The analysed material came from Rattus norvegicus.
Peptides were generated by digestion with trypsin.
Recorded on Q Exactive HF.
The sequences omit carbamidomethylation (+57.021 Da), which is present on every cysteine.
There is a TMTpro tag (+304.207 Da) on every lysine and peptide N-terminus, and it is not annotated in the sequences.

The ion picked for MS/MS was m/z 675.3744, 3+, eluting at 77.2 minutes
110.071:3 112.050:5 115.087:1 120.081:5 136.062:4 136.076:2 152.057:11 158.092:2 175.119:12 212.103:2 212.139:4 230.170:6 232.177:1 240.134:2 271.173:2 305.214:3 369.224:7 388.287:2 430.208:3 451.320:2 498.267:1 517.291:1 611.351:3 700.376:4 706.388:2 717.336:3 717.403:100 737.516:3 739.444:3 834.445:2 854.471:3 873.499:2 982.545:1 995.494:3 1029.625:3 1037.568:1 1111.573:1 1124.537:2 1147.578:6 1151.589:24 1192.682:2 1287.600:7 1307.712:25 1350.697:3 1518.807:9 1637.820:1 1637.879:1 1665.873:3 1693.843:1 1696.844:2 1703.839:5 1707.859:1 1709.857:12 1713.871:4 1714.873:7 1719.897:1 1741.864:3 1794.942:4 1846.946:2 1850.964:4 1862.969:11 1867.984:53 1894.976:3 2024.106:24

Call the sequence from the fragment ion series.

A neutral mass of 2023.101 Da follows from the precursor at m/z 675.3744 with charge 3+.

y ions read from the C-terminal end; the starting point is water plus a proton (19.018):
y1 175.119: +156.101 = R
y 717.403: +542.284 = a gap that this step does not resolve
y 995.494: +278.091 = a gap (could be D + Y, or F + M, or M + M(+15.99), in either order)
y 1124.537: +129.043 = E
y 1287.600: +163.063 = Y
What is left from the last y ion to MH+: 736.51 = K(+304.21) with the terminal +304.21

b ladder, starting at 1.007 for a proton, read from the N-terminus:
b1 737.516: +736.509 = K(+304.21) with the terminal +304.21
b3 1029.625: +292.109 = a gap (could be E + Y, in either order)
b4 1192.682: +163.057 = Y
b5 1307.712: +115.030 = D
b7 1518.807: +211.095 = a gap (could be N + P, in either order)
b8 1665.873: +147.066 = F
MH+ less water exceeds the last b ion by 340.23, corresponding to a gap that this step does not resolve

The complement of y 175.119 lies 184.12 from b 1665.873: a gap (could be A + L/I, in either order)

Combined: KYEYD[211.095 Da]F[184.12 Da]R. These steps give only the mass of each gap.

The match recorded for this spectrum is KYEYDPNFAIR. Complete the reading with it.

PN weighs 211.096, for the gap of 211.095.
AI weighs 184.121, for the gap of 184.12.
Total: 2023.102 Da calculated, 2023.101 Da from the precursor.

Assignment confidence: 99%
Peaks accounted for: 120.081: Imm-F | 136.076: Imm-Y | 158.092: y1-NH3+ | 175.119: y1+ | 212.103: int(PN) | 271.173: y2-NH3+ | 305.214: intact tag | 430.208: int(PNFA) | 700.376: y6-NH3+ | 717.403: y6+ | 737.516: b1+ | 995.494: y8+ | 1029.625: b3+ | 1124.537: y9+ | 1192.682: b4+ | 1287.600: y10+ | 1307.712: b5+ | 1518.807: b7+ | 1637.879: a8+ | 1665.873: b8+ | 1719.897: b9-NH3+ | 2024.106: prec+